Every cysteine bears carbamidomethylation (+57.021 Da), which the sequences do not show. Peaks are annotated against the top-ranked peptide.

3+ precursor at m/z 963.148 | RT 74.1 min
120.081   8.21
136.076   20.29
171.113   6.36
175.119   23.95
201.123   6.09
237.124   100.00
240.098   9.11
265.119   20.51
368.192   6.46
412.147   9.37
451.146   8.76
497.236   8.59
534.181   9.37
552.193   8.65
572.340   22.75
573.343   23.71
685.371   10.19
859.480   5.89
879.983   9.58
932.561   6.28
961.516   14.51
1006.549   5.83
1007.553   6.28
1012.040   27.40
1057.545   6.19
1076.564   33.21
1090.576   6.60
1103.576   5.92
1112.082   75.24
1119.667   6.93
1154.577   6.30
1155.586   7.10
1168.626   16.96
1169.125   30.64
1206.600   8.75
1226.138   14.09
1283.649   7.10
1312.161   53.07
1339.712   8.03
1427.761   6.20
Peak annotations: 136.08 Imm-Y, 171.11 int(LG), 175.12 y1+, 237.12 a2+, 265.12 b2+, 451.15 int(YGDD), 534.18 b5-H2O+, 552.19 b5+, 685.37 y12++, 879.98 y15++, 961.52 y16++, 1012.04 y17++, 1057.55 y9+, 1076.56 y18++, 1103.58 y19-NH3++, 1112.08 y19++, 1154.58 b20-H2O++, 1168.63 y20++, 1169.13 y20++ M+1, 1226.14 y21++, 1283.65 y22++, 1312.16 y23++
Peptide: TYGDDIAETYYLLGVRPVWLGNTDR
Assignment confidence: 99%
Other candidates: none in contention
Bond coverage: 12 of 24 | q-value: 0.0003 | Species: Dehalobacter restrictus | Precursor neutral mass: 2886.422 Da | Stretches of unproven order: T1-Y2, Y11-L13, G14-R16, P17-D24

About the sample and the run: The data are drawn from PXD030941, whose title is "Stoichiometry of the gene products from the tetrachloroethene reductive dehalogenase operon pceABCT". Taxon: Dehalobacter restrictus. Protease: trypsin. Acquisition details: instrument Orbitrap Exploris 480, fragmentation HCD.